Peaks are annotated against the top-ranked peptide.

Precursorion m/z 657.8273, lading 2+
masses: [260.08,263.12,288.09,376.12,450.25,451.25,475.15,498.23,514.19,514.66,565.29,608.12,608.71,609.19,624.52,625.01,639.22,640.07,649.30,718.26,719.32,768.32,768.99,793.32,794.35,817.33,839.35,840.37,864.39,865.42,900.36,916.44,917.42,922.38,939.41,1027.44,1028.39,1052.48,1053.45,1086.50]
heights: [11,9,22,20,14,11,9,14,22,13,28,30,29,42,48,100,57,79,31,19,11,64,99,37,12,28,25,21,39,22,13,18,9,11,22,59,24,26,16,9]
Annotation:
- y3 +FRK, 450.25
- y4 +D, 565.29
- y6 +LD, 793.32
- y7 +A, 864.39
- y8 +Y, 1027.44
- y8++, 514.19
- b2 +TW, 288.09
- a2, 260.08
- y6 13C, 794.35
- y8 13C, 1028.39
First choice: TWYALDDFRK, confident
PTMs: none; Molecular formula: C62H87N15O17; Theoretical neutral mass: 1313.6404 Da; Precursor mass error: -0.3 ppm; Share of listed intensity explained: 23%; Bonds covered: 5 of 9; From protein: Putative ATP-dependent RNA helicase YLR419W (YLR419W, Q06698); Protein positions: 164-173; Stretches of unproven order: T1-W2, L5-D6, F8-K10

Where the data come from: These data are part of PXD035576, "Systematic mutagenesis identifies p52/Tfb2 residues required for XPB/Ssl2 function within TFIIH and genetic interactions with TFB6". Organism: Saccharomyces cerevisiae. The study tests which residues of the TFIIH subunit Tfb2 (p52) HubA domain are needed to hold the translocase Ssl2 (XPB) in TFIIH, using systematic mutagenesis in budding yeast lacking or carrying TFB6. The sample: material: Rad3-protein A immunoprecipitate (TFIIH) from whole-cell extract; medium: CSM minus leucine; extract: IgG pull-down, TEV elution, trypsin digest. Digestion of the proteins employed trypsin. Source instrument: Orbitrap Eclipse. Expect fragment mass errors of up to 0.5 m/z.